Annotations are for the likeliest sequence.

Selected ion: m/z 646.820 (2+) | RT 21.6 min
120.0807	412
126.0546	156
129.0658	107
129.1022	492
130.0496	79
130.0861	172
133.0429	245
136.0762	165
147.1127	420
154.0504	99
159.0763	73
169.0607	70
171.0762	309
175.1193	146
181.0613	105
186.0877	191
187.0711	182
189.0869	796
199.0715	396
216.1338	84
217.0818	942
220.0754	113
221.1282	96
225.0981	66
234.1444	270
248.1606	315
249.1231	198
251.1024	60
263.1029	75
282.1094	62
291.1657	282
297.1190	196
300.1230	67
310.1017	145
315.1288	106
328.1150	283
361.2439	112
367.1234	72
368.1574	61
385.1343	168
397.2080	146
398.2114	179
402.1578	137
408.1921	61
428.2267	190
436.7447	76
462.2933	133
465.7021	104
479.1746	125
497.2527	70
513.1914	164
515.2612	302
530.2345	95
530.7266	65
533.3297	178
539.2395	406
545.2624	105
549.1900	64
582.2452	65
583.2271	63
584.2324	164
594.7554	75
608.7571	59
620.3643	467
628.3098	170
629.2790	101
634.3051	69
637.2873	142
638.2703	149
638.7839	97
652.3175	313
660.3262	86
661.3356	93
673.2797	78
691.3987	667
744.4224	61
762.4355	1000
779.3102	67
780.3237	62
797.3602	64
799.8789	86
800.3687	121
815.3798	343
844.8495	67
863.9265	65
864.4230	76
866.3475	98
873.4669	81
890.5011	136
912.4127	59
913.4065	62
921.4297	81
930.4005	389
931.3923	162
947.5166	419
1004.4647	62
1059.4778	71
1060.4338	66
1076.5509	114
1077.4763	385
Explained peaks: 147.11 y1 | 248.16 y2 | 361.24 y3 | 462.29 y4 | 533.33 y5 | 620.36 y6 | 691.40 y7 | 762.44 y8 | 890.50 y9 | 947.52 y10 | 1076.55 y11 | 217.08 b2 | 673.28 b7 | 129.10 y1-H2O | 130.09 y1-NH3 | 744.42 y8-H2O | 873.47 y9-NH3 | 436.74 y9-H2O²⁺ | 199.07 b2-H2O | 328.12 b3-H2O | 385.13 b4-H2O | 513.19 b5-H2O | 584.23 b6-H2O | 189.09 a2 | 159.08 int AS | 169.06 int EG-H2O | 186.09 int GQ | 187.07 int EG | 297.12 int EGQ-H2O | 315.13 int EGQ
Rank 1: Q[Deamidated]SEGQAASATITK (99%)
PTMs: deamidation on Q1
Molecular formula: C52H89N15O23
Monoisotopic mass: 1291.6256 Da
Explained intensity: 48%
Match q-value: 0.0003
From protein: B30.2/SPRY domain-containing protein (si:ch211-14a17.10, A0A8P4GA14)
Protein's organism: Dicentrarchus labrax

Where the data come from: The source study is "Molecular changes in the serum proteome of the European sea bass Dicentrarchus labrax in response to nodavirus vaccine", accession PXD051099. Taxon: Dicentrarchus labrax. Experimental condition: material: blood serum. Enzyme: trypsin. Mass spectrometer used: Orbitrap Exploris 480.